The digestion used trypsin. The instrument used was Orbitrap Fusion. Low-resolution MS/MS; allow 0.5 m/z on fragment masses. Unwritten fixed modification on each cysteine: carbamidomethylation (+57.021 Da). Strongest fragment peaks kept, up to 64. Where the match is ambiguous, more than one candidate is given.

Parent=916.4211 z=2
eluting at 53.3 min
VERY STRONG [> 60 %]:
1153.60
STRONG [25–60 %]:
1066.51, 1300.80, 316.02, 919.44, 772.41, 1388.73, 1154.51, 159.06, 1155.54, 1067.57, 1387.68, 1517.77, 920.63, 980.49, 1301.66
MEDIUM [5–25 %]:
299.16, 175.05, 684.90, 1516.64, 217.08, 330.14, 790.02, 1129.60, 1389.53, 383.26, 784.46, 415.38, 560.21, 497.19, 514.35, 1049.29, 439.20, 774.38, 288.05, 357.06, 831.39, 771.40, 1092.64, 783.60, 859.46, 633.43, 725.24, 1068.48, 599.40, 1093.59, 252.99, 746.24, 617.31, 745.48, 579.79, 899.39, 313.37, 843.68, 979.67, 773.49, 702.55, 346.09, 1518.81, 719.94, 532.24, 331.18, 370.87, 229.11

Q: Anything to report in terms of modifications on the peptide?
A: No modifications to list.

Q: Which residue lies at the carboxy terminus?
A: Arginine (R).

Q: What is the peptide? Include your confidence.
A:
- WEESFSFFSTYFVR - near certain

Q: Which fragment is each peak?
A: 175.05 = y1, 288.05 = a2, 316.02 = b2, 532.24 = b4, 772.41 = y6, 773.49 = y6 isotope, 919.44 = y7, 920.63 = y7 isotope, 1066.51 = y8, 1067.57 = y8 isotope, 1153.60 = y9, 1154.51 = y9 isotope, 1300.80 = y10, 1301.66 = y10 isotope, 1387.68 = y11, 1516.64 = y12

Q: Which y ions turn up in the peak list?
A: y1, y6, y7, y8, y9, y10, y11 and y12.

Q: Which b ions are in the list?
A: b2 and b4.

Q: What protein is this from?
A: EP1-like glycoprotein 2 (At1g78830, Q9ZVA2), residues 317 to 330; number of other genes with the same peptide: 3.

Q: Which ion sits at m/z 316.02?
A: That's b2 at m/z 316.02, in other words the first 2 residues (WE), charge 1+.